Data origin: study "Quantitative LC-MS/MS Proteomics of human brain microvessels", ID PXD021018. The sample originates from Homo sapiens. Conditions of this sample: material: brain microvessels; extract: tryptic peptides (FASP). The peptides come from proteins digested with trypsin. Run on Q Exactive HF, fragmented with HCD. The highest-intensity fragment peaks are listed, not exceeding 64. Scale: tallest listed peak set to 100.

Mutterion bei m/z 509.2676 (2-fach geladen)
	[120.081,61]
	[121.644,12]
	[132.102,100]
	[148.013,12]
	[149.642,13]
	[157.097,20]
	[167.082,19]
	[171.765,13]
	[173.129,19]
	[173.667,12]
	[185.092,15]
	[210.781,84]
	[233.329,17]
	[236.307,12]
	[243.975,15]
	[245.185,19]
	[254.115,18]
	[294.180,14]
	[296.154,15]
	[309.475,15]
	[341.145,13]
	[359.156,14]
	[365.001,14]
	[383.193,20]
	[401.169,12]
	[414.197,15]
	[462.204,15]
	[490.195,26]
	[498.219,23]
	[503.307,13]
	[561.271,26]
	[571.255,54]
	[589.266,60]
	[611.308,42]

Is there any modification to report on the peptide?
Modifications to report: none.

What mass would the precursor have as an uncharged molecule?
A neutral mass of 1016.521 Da follows from (m/z − 1.00728) × 2.

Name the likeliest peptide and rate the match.
SPSSMVPSIL (99%)

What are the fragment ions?
y1: 132.102
b6: 589.266
b6-H2O: 571.255
b5: 490.195
a6: 561.271
a2: 157.097
b2-H2O: 167.082
y2: 245.185
b3-H2O: 254.115
a5: 462.204
b2: 185.092
b4: 359.156
b4-H2O: 341.145

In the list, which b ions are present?
b2, b4, b5 and b6.

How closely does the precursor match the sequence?
Error -0.6 ppm vs. calculated m/z 509.2679.

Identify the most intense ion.
The peak at m/z 132.102 belongs to y1, i.e. the last residue (L), charge 1+.

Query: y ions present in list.
y1 and y2.